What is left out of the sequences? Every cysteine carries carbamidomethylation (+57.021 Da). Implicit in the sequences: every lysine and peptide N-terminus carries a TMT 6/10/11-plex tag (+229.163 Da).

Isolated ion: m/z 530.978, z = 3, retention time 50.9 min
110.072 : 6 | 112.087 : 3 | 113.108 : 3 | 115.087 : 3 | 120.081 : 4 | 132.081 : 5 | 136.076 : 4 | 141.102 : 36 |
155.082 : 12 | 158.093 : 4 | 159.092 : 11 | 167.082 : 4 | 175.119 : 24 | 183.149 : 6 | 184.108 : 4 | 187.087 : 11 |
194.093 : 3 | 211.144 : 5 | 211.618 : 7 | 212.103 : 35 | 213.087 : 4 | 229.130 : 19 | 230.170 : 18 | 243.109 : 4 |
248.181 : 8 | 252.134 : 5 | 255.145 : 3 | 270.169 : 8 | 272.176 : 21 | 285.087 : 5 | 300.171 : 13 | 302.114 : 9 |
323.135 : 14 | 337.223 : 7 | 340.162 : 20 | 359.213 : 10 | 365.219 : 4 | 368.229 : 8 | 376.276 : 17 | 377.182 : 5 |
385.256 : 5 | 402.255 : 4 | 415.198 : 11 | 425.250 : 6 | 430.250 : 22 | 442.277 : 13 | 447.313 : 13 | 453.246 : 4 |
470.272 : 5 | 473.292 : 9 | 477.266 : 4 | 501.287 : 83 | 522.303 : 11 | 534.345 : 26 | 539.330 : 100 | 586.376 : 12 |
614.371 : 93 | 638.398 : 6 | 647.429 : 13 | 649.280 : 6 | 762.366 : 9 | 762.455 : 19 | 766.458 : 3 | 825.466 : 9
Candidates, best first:
1) EAALPNQVPGPLR (prob. 99%)
Mods: only the fixed ones
Molecular formula: C68[13C]4H120N19[15N]O20
Calculated mass: 1589.9092 Da
Matched intensity: 63%
Bonds covered: 10 of 12
Organism: Synechococcus elongatus
Fragment annotation:
110.072 : 6 (?) | 112.087 : 3 (imm. R-NH3) | 113.108 : 3 (?) | 115.087 : 3 (?) | 120.081 : 4 (?) | 132.081 : 5 (?) | 136.076 : 4 (?) | 141.102 : 36 (?) |
155.082 : 12 (internal PG) | 158.093 : 4 (y1-NH3) | 159.092 : 11 (?) | 167.082 : 4 (?) | 175.119 : 24 (y1) | 183.149 : 6 (internal LP-CO) | 184.108 : 4 (internal PN-CO) | 187.087 : 11 (?) |
194.093 : 3 (?) | 211.144 : 5 (internal LP) | 211.618 : 7 (?) | 212.103 : 35 (internal PN) | 213.087 : 4 (?) | 229.130 : 19 (?) | 230.170 : 18 (intact tag) | 243.109 : 4 (internal NQ) |
248.181 : 8 (?) | 252.134 : 5 (internal PGP) | 255.145 : 3 (?) | 270.169 : 8 (y5^2) | 272.176 : 21 (?) | 285.087 : 5 (?) | 300.171 : 13 (?) | 302.114 : 9 (?) |
323.135 : 14 (?) | 337.223 : 7 (?) | 340.162 : 20 (internal PNQ) | 359.213 : 10 (b1) | 365.219 : 4 (internal PGPL) | 368.229 : 8 (y3-NH3) | 376.276 : 17 (?) | 377.182 : 5 (?) |
385.256 : 5 (y3) | 402.255 : 4 (a2) | 415.198 : 11 (?) | 425.250 : 6 (y4-NH3) | 430.250 : 22 (b2) | 442.277 : 13 (y4) | 447.313 : 13 (?) | 453.246 : 4 (internal LPNQ) |
470.272 : 5 (?) | 473.292 : 9 (a3) | 477.266 : 4 (?) | 501.287 : 83 (b3) | 522.303 : 11 (y5-NH3) | 534.345 : 26 (?) | 539.330 : 100 (y5) | 586.376 : 12 (a4) |
614.371 : 93 (b4) | 638.398 : 6 (y6) | 647.429 : 13 (?) | 649.280 : 6 (?) | 762.366 : 9 (?) | 762.455 : 19 (?) | 766.458 : 3 (y7) | 825.466 : 9 (b6)

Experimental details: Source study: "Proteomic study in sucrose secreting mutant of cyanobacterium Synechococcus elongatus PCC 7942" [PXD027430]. Material from Synechococcus elongatus PCC 7942 = FACHB-805 was analysed. The sample: strain: PCC 7942. The peptides result from digestion with trypsin. The experiment used Q Exactive HF as its mass spectrometer.